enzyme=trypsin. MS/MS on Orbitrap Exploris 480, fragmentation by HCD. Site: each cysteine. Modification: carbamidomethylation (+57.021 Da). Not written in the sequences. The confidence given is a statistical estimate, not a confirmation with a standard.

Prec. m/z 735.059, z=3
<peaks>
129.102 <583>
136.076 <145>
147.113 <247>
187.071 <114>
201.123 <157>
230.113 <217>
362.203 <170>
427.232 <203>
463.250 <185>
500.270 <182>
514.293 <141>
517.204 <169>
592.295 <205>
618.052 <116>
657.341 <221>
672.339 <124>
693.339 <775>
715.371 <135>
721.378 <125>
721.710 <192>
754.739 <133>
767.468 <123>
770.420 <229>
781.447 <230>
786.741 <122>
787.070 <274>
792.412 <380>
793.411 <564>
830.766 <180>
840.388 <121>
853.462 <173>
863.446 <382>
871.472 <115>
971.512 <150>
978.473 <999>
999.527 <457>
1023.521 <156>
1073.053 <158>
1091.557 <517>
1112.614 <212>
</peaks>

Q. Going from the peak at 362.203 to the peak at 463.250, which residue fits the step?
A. Difference 101.047, in line with threonine (T) (residue mass 101.048).

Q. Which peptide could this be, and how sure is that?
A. {"MSKPNVLTQILDAVTETNTK": "99%"}

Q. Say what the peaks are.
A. 129.102 (y1-H2O), 147.113 (y1), 187.071 (int DA), 201.123 (int VT), 230.113 (int TQ), 362.203 (y3), 427.232 (b8-H2O 2+), 463.250 (y4), 500.270 (b9 2+), 592.295 (y5), 657.341 (b6), 693.339 (y6), 770.420 (b7), 792.412 (y7), 853.462 (b8-H2O), 863.446 (y8), 871.472 (b8), 978.473 (y9), 999.527 (b9), 1091.557 (y10), 1112.614 (b10)